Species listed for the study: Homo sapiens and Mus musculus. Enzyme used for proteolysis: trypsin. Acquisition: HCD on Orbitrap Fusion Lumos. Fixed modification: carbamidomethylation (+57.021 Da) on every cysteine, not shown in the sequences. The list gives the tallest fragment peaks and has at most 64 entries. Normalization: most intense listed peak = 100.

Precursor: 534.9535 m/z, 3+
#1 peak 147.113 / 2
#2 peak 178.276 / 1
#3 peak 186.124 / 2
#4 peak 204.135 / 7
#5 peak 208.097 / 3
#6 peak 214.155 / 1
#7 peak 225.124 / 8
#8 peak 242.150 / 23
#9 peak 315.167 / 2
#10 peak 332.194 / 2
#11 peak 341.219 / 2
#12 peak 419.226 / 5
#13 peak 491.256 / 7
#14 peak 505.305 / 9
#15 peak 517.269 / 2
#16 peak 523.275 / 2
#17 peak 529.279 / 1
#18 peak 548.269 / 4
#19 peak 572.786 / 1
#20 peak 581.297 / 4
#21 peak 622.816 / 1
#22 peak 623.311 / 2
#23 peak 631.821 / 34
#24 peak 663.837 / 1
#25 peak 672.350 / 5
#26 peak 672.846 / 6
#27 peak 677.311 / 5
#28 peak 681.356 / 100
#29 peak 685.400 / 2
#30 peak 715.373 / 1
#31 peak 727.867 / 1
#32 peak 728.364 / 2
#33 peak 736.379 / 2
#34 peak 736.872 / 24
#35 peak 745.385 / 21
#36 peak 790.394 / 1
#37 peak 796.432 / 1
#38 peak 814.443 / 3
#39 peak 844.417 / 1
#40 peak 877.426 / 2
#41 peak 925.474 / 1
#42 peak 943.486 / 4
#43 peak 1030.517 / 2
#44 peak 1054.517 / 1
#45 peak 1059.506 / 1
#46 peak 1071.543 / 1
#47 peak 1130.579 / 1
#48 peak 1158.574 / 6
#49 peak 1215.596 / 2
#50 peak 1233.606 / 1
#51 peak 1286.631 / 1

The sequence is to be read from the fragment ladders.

A neutral mass of 1601.839 Da follows from the precursor at m/z 534.9535 with charge 3+.

Series: y; read from: C-terminus; start: water plus a proton (19.018):
y1 147.113: +128.095 = K
y2 204.135: +57.022 = G
y3 332.194: +128.059 = Q
y4 419.226: +87.032 = S
y5 548.269: +129.043 = E
y6 677.311: +129.042 = E
y7 790.394: +113.083 = L/I
y8 877.426: +87.032 = S
Whole peptide (MH+) minus the last y ion: 725.42 = a gap, left open

b ladder (N-terminus first), start = proton (1.007):
b2 242.150: +241.143 = perhaps L/I + Q (order unknown)
b3 341.219: +99.069 = V

Given the precursor mass, the b ion at 341.219 and the y ion at 877.426 break bonds that are 385.21 apart: a gap, left open

That gives (241.143 Da)V(385.21 Da)SLEESQGK; these steps do not settle the rest. Any L could be I.

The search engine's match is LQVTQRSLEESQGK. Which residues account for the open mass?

241.143 Da is LQ, whose residues add up to 241.143.
385.21 Da is TQR, whose residues add up to 385.207.
Its calculated mass is 1601.837 Da, and the precursor gives 1601.839.

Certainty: 99%
Assignments:
mz,ion
147.113,y1
186.124,y2-H2O
204.135,y2
214.155,a2
225.124,b2-NH3
242.150,b2
315.167,y3-NH3
332.194,y3
341.219,b3
419.226,y4
517.269,y9++
529.279,parent-NH3+++
548.269,y5
572.786,y10-NH3++
581.297,y10++
622.816,y11-H2O++
623.311,y11-NH3++
631.821,y11++
672.350,y12-H2O++
672.846,y12-NH3++
677.311,y6
681.356,y12++
736.379,y13-H2O++
736.872,y13-NH3++
745.385,y13++
790.394,y7
796.432,b7-NH3
877.426,y8